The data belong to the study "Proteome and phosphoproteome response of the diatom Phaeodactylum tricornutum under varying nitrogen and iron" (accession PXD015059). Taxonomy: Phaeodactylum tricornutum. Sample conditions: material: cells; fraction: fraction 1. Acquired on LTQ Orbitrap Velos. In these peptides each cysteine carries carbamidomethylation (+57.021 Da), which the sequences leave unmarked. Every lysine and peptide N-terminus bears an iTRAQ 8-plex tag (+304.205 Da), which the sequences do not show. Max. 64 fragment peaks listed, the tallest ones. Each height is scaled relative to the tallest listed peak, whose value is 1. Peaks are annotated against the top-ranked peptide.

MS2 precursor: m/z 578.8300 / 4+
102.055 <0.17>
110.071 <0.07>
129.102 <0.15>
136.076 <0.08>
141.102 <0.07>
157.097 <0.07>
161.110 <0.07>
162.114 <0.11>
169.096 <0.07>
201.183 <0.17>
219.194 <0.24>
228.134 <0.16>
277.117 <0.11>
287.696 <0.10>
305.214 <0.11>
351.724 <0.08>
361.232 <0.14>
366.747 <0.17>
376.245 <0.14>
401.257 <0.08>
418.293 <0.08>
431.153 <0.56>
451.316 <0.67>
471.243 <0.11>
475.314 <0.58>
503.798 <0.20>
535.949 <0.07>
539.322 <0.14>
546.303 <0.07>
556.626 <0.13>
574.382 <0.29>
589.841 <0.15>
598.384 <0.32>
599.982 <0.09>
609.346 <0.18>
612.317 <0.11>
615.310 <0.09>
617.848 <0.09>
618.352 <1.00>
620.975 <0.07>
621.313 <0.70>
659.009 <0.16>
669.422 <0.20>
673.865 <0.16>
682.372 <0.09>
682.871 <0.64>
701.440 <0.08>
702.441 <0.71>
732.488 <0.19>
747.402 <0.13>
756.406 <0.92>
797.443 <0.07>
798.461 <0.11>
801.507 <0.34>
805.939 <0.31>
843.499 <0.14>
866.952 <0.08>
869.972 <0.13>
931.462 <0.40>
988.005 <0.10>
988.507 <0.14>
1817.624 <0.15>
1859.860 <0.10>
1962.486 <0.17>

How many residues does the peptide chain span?
A total of 16 residues.

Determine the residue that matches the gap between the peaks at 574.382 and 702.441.
The residue mass of glutamine (Q) is 128.059, which matches the gap of 128.059.

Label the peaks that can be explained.
102.06 E immonium | 228.13 internal-VQ | 277.12 internal-FE | 305.21 tag ion | 361.23 y3²⁺ | 376.25 b1 | 451.32 y1 | 475.31 b2 | 503.80 y6²⁺ | 539.32 y7²⁺ | 574.38 b3 | 589.84 y8²⁺ | 609.35 y9-H2O²⁺ | 618.35 y9²⁺ | 673.87 y10-H2O²⁺ | 682.87 y10²⁺ | 702.44 b4 | 747.40 y11-H2O²⁺ | 756.41 y11²⁺ | 801.51 b5 | 805.94 y12²⁺ | 869.97 y13²⁺

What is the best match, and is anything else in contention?
AVVQVFEGTAGIDNRK
Match confidence: high

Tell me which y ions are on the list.
y1, y3, y6, y7, y8, y9, y10, y11, y12 and y13.

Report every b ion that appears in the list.
b1, b2, b3, b4 and b5.

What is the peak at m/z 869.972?
mz=869.972; ion=y13²⁺; description=the last 13 residues (QVFEGTAGIDNRK), charge 2+